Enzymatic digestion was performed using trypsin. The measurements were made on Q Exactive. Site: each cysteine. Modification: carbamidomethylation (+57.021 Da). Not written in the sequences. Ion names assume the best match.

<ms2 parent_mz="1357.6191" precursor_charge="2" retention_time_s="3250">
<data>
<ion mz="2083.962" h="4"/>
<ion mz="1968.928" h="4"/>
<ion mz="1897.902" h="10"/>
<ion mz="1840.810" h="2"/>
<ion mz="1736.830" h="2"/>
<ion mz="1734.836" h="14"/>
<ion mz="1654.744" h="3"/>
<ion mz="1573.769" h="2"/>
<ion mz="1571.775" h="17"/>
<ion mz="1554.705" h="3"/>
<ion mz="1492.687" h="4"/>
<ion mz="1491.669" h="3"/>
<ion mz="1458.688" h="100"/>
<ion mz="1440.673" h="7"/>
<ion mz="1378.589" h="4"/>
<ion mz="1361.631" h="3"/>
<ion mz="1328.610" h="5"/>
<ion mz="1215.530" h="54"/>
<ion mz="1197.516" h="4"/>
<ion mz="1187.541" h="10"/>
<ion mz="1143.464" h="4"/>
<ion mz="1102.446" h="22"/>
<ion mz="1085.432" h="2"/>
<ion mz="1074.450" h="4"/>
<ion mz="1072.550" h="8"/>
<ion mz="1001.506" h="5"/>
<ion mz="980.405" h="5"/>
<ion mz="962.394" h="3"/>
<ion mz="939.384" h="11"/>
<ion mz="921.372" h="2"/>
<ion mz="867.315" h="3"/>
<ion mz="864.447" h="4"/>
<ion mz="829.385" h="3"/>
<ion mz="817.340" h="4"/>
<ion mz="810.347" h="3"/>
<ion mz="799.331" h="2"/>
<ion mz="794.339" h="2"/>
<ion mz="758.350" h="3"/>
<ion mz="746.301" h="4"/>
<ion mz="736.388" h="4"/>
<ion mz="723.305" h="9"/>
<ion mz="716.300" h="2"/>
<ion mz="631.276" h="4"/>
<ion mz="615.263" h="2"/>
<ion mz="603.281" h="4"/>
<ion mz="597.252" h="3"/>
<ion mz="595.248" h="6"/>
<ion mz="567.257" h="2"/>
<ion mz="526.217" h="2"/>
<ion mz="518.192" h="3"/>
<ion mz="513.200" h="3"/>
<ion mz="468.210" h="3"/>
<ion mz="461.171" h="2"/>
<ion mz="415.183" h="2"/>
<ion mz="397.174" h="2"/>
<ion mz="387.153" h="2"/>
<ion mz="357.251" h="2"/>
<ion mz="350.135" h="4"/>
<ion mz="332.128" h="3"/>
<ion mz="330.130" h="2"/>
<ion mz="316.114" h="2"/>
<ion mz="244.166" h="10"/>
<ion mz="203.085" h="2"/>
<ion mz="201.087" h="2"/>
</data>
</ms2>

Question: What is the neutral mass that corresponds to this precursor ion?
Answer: 2713.224 Da, i.e. (m/z − 1.00728) × 2.

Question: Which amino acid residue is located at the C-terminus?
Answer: Lysine, i.e. K.

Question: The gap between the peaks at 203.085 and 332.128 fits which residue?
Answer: The interval measures 129.043 and matches glutamate (E), residue mass 129.043.

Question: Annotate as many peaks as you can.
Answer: 244.166: y2 +PK; 357.251: y3 +L; 736.388: y6 +SEY; 864.447: y7 +Q; 1001.506: y8 +H; 1072.550: y9 +A; 1361.631: y12 +SSD; 1458.688: y13 +P; 1571.775: y14 +I; 1734.836: y15 +Y; 1897.902: y16 +Y; 1968.928: y17 +A; 2083.962: y18 +D; 203.085: b2 +MA; 332.128: b3 +E; 461.171: b4 +E; 518.192: b5 +G; 631.276: b6 +I; 746.301: b7 +D; 817.340: b8 +A; 980.405: b9 +Y; 1143.464: b10 +Y; 1440.673: y13-H2O; 799.331: b8-H2O; 962.394: b9-H2O; 603.281: a6; 201.087: internal-AE; 316.114: internal-EEG; 330.130: internal-AEE; 350.135: internal-DAY; 387.153: internal-AEEG; 415.183: internal-EGID; 513.200: internal-DAYY; 595.248: internal-PSSDAH

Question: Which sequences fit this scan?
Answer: MAEEGIDAYYIPSSDAHQSEYLPK - 0.99

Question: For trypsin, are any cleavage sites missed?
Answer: It has none.